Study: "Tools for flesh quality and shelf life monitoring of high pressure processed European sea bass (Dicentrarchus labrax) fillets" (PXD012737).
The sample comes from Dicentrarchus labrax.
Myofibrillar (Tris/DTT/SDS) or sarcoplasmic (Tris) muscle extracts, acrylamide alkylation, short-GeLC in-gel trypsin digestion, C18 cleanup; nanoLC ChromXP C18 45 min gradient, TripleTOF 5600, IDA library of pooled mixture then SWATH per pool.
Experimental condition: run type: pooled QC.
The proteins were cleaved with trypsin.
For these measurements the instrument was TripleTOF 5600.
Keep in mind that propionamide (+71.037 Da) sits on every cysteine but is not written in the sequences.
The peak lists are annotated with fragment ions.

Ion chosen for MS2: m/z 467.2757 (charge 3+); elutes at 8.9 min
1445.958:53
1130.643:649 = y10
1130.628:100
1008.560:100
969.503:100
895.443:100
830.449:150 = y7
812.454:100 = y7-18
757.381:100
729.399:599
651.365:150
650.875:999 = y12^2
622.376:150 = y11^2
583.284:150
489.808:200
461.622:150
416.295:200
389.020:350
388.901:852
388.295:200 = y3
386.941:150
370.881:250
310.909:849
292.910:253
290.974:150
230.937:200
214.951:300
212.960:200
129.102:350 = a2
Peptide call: VGLTAKTPEDIKK
Conf.: probable, 90%
Modified residues: none; Monoisotopic mass: 1398.8082 Da; Explained intensity: 32%; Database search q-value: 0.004; Taxon: Dicentrarchus labrax; Neutral mass: 1398.805 Da